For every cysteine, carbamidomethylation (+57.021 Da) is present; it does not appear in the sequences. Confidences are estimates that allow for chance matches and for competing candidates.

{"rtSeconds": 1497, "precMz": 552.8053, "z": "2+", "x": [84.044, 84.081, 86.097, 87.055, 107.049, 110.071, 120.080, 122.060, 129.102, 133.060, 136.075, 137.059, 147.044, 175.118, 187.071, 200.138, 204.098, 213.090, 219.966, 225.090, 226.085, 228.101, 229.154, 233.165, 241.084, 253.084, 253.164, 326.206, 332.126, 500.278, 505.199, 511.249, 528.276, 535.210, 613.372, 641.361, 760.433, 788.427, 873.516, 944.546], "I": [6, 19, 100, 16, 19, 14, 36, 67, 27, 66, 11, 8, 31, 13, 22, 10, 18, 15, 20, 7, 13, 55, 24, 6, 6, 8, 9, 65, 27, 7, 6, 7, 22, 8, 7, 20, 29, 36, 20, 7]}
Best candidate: LREEIFIAN
Certainty: confident, 99%
Modified residues: none | Formula: C50H81N13O15 | Precursor error: -1.3 ppm | Matched intensity: 44% | Bond coverage: 5 of 8 | Taxon: Saccharomyces cerevisiae | Cleavage: one end was not made by the enzyme
Annotated peaks:
y1	133.060
y2	204.098
b4	528.276
b5	641.361
b6	788.427
y2-NH3	187.071
b2-NH3	253.164
b4-NH3	511.249
a4	500.278
a6	760.433
Imm-E-H2O	84.044
Imm-L/I	86.097
Imm-N	87.055
Imm-F	120.080

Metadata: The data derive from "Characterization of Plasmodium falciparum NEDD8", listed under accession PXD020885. The sample was prepared from Saccharomyces cerevisiae. Experimental condition: strain: BY4741; material: anti-HA immunoprecipitate of cell lysate; genotype: rub1 deletion expressing HA-tagged P. falciparum NEDD8; treatment: anti-HA immunoprecipitation; medium: YPD; extract: in-gel tryptic digest. The enzyme used for digestion was trypsin. Tandem mass spectra were obtained on Q Exactive HF by means of HCD fragmentation.